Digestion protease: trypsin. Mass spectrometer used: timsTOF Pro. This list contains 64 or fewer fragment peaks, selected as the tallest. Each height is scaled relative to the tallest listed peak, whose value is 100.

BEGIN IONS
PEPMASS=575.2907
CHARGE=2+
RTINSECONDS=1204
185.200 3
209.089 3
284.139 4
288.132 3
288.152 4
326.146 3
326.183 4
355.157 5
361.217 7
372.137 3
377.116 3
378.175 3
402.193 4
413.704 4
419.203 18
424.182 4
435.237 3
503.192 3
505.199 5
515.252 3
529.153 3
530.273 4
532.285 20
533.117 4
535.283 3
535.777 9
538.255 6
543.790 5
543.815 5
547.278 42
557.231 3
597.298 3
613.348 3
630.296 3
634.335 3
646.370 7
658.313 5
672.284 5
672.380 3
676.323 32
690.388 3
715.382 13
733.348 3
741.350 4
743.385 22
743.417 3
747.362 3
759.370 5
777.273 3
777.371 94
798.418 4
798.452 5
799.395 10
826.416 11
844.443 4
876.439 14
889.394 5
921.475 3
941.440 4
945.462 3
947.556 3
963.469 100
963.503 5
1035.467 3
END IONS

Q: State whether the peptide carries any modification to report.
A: No, none to report.

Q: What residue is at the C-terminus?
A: It is arginine (R).

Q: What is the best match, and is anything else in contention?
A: SVSVTEGESVR (confidence 99%)

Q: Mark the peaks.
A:
361.22: y3
547.28: y5
676.32: y6
777.37: y7
876.44: y8
963.47: y9
658.31: y6-H2O
945.46: y9-H2O
288.15: int. SVT

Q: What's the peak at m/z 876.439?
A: At m/z 876.439: y8, corresponding to the last 8 residues (VTEGESVR), charge 1+.

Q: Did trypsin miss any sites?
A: The peptide contains none.

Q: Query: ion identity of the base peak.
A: Assignment for m/z 963.469: y9, i.e. the last 9 residues (SVTEGESVR), charge 1+.

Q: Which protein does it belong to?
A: Hepatocyte cell adhesion molecule-like (LOC113101124, A0A6P6PIG4, Carassius auratus), residues 23 to 33; number of other genes with the same peptide: 3.